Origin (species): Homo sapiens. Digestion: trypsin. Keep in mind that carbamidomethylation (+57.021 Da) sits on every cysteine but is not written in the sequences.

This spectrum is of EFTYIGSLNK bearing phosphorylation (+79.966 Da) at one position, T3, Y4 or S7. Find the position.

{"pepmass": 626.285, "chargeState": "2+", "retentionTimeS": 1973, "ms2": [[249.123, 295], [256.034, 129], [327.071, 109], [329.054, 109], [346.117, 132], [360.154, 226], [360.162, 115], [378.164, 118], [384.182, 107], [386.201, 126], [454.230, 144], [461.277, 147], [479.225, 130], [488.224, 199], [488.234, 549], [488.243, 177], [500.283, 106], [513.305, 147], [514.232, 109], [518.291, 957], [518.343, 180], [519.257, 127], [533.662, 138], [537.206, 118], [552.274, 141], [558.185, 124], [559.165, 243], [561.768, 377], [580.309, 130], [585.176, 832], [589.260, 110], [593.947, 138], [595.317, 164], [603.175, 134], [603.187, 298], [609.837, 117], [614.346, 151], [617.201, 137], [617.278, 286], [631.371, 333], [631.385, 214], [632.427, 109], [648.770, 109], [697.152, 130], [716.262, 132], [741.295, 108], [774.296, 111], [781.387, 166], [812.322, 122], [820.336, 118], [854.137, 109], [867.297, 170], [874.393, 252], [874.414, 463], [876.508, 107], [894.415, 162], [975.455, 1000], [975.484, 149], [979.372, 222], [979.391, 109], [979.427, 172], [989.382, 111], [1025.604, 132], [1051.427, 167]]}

With the modification on Y4 there is a fit to b3 at 378.164 and y7 at 874.414; with it on T3 there is not. The assignment to Y4 agrees with y4 at 461.277, y5 at 518.291 and y6 at 631.371, while the assignment to S7 does not. Site assignment: Y4 (EFTY(+79.97)IGSLNK).

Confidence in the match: very high, 99%
Fragment ions: 461.277 -> y4 | 518.291 -> y5 | 631.371 -> y6 | 874.414 -> y7 | 975.455 -> y8 | 488.234 -> y8^2 | 561.768 -> y9^2 | 378.164 -> b3 | 500.283 -> y5-H2O | 614.346 -> y6-NH3 | 479.225 -> y8-H2O^2 | 360.154 -> b3-H2O | 603.187 -> b4-H2O | 716.262 -> b5-H2O | 249.123 -> a2 | 617.278 -> precursor-H2O^2